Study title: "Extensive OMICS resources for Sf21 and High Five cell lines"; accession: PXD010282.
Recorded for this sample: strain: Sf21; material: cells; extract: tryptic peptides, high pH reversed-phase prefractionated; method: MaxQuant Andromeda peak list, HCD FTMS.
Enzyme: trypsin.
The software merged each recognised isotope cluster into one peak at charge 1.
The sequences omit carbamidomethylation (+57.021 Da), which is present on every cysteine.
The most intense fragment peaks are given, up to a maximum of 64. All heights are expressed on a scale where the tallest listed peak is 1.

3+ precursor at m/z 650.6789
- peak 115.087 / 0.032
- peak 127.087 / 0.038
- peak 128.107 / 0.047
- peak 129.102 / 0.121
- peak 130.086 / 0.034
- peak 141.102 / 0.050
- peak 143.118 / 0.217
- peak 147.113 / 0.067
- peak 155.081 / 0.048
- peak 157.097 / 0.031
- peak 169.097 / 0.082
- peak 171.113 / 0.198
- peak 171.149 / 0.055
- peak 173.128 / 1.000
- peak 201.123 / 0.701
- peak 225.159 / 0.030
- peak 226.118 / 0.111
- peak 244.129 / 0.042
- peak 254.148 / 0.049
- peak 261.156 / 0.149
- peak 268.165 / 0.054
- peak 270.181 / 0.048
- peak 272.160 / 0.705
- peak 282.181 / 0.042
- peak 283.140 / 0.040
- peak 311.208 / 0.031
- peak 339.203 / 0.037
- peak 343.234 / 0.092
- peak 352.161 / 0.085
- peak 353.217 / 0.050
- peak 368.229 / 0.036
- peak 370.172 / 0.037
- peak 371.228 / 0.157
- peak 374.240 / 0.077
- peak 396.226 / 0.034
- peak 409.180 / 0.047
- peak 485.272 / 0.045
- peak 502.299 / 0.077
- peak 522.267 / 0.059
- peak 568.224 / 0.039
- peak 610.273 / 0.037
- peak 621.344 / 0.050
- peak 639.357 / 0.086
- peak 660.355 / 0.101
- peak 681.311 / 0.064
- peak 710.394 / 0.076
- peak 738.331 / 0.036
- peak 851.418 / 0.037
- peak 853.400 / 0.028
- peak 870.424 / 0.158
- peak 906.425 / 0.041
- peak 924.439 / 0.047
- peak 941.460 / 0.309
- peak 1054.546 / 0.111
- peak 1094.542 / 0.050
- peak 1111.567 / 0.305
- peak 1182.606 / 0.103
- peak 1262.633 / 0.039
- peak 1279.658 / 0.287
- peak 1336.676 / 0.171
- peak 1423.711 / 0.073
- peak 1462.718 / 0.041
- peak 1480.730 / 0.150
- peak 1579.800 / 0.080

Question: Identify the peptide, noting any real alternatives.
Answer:
* TVAVVGSGPAGLACAHQLNK, probability 0.99

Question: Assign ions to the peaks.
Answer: {"y(1) +K": 147.113, "y(2) +N": 261.156, "y(3) +L": 374.240, "y(4) +Q": 502.299, "y(5) +H": 639.357, "y(6) +A": 710.394, "y(7) +C": 870.424, "y(8) +A": 941.460, "y(9) +L": 1054.546, "y(10) +G": 1111.567, "y(11) +A": 1182.606, "y(12) +P": 1279.658, "y(13) +G": 1336.676, "y(14) +S": 1423.711, "y(15) +G": 1480.730, "y(16) +V": 1579.800, "b(2) +TV": 201.123, "b(3) +A": 272.160, "b(4) +V": 371.228, "y(1)-H2O": 129.102, "y(1)-NH3": 130.086, "y(2)-NH3": 244.129, "y(4)-NH3": 485.272, "y(7)-NH3": 853.400, "y(8)-NH3": 924.439, "y(10)-NH3": 1094.542, "y(12)-NH3": 1262.633, "y(15)-H2O": 1462.718, "b(3)-H2O": 254.148, "b(4)-H2O": 353.217, "a(2)": 173.128, "a(4)": 343.234, "int GP-CO": 127.087, "int PA-CO": 141.102, "int VA-CO": 143.118, "int GP": 155.081, "int VG": 157.097, "int PA": 169.097, "int VA": 171.113, "int GPA": 226.118, "int VAV": 270.181, "int GPAG": 283.140, "int PAGL": 339.203}

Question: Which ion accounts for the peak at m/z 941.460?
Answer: m/z 941.460 is identified as y(8), representing the last 8 residues (ACAHQLNK), charge 1+.